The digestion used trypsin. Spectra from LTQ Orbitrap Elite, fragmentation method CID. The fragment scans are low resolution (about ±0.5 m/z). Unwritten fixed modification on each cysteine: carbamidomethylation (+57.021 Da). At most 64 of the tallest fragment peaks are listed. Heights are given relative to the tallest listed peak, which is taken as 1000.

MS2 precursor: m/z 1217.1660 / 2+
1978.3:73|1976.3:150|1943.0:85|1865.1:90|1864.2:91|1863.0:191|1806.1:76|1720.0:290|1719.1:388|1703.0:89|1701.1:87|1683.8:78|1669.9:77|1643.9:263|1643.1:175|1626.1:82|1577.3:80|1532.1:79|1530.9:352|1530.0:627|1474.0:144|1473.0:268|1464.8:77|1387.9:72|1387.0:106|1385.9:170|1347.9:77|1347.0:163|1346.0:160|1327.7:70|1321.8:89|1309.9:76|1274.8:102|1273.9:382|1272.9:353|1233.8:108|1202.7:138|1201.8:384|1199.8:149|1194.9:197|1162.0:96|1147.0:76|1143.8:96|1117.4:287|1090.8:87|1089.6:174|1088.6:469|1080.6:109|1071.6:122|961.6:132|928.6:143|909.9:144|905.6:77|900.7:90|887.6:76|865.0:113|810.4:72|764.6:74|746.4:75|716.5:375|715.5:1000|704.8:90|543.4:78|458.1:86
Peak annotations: [(715.5, "y7"), (1530.0, "y15"), (1088.6, "y10"), (1719.1, "b16"), (1201.8, "y11"), (716.5, "y7 isotope"), (1272.9, "y12"), (1530.9, "y15 isotope"), (1720.0, "b16 isotope"), (1117.4, "y21++"), (1473.0, "y14"), (1863.0, "y18"), (1643.1, "y16"), (1089.6, "y10 isotope"), (1385.9, "y13"), (1347.0, "b13 isotope"), (1346.0, "b13"), (1976.3, "y19"), (1474.0, "y14 isotope"), (928.6, "y9"), (1202.7, "y11 isotope"), (961.6, "b9"), (1071.6, "y10-NH3"), (1387.0, "y13 isotope"), (1143.8, "b11-H2O"), (1864.2, "y18 isotope"), (1701.1, "b16-H2O"), (887.6, "b8-NH3"), (1806.1, "y17")]
Match: LSKELGYLGSLAICNVPGSSLVR (prob. 99%)
Chemical formula: C107H181N29O33S | Calculated monoisotopic mass: 2432.3097 Da | Precursor mass error: +3.2 ppm | Order taken from the database: L1-S2, K3-E4, N15-V16, P17-R23